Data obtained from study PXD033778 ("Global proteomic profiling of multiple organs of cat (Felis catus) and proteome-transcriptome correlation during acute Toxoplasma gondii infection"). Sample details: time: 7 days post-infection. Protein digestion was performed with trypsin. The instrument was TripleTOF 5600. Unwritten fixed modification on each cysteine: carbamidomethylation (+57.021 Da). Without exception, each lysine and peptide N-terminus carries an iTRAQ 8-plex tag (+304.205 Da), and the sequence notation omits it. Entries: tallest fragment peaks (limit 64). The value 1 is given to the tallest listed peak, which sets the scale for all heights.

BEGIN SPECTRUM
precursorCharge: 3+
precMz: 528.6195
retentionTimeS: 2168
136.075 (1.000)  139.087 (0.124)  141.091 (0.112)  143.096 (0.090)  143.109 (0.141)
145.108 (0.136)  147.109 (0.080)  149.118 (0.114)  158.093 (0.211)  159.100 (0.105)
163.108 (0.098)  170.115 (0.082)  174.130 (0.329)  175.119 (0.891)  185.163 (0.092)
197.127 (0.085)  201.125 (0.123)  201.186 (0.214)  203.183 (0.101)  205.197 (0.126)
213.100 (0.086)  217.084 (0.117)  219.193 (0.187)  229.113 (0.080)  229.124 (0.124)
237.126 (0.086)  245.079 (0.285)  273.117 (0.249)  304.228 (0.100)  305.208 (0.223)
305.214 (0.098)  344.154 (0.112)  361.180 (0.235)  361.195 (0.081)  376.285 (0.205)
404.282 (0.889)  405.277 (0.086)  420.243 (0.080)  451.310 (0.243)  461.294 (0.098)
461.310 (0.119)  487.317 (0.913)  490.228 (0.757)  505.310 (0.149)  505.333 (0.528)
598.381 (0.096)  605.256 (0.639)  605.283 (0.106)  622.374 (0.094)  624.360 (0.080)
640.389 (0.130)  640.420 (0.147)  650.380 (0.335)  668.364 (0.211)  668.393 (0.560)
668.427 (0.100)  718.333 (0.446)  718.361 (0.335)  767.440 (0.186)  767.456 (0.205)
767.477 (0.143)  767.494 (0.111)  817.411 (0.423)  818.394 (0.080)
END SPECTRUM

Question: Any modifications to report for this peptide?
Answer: Modifications to report: none.

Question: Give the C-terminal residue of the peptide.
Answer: That is arginine (R).

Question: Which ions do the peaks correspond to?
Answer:
- 175.119: y1 +R
- 361.180: y3 +AD
- 490.228: y4 +E
- 605.256: y5 +D
- 718.333: y6 +L
- 817.411: y7 +V
- 404.282: b1 +V
- 505.333: b2 +T
- 668.393: b3 +Y
- 767.456: b4 +V
- 158.093: y1-17
- 273.117: y2-17
- 344.154: y3-17
- 487.317: b2-18
- 650.380: b3-18
- 376.285: a1
- 640.389: a3
- 217.084: internal-DE-28
- 245.079: internal-DE
- 136.075: Y immonium
- 305.214: cleaved tag

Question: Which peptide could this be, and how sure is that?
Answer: VTYVVLDEADR 0.99

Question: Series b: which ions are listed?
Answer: b1, b2, b3 and b4.

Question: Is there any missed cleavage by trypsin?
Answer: None.